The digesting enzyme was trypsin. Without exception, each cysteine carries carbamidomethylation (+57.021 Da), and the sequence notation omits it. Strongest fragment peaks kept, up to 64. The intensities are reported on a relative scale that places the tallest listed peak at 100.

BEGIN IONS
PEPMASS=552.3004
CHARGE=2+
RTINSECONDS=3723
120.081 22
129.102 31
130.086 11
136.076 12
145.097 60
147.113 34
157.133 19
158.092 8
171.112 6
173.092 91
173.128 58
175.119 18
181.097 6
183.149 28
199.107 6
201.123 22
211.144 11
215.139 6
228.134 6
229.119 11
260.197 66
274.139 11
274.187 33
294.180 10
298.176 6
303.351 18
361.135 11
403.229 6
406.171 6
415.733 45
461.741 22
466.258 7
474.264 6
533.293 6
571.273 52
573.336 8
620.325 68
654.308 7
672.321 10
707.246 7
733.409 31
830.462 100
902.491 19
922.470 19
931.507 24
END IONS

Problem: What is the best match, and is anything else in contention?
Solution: TATPLSSADIK
Confidence: 0.99

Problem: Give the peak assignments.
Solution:
129.102,y(1)-H2O
130.086,y(1)-NH3
145.097,a(2)
147.113,y(1)
171.112,TP-CO internal
173.092,b(2)
173.128,LS-CO internal
181.097,TP-H2O internal
183.149,PL-CO internal
199.107,TP internal
201.123,LS internal
211.144,PL internal
229.119,DI internal
260.197,y(2)
274.139,b(3)
298.176,PLS internal
361.135,SSAD internal
415.733,y(8)^2
466.258,y(9)^2
533.293,y(5)
571.273,PLSSAD internal
620.325,y(6)
733.409,y(7)
830.462,y(8)
931.507,y(9)

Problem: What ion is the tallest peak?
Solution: The peak at m/z 830.462 is the ion y(8), which here means the last 8 residues (PLSSADIK), charge 1+.

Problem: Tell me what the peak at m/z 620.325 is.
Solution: m/z 620.325 is labelled y(6), which refers to the last 6 residues (SSADIK), charge 1+.

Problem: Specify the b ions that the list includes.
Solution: b2 and b3.

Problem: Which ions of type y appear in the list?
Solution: y1, y2, y5, y6, y7, y8 and y9.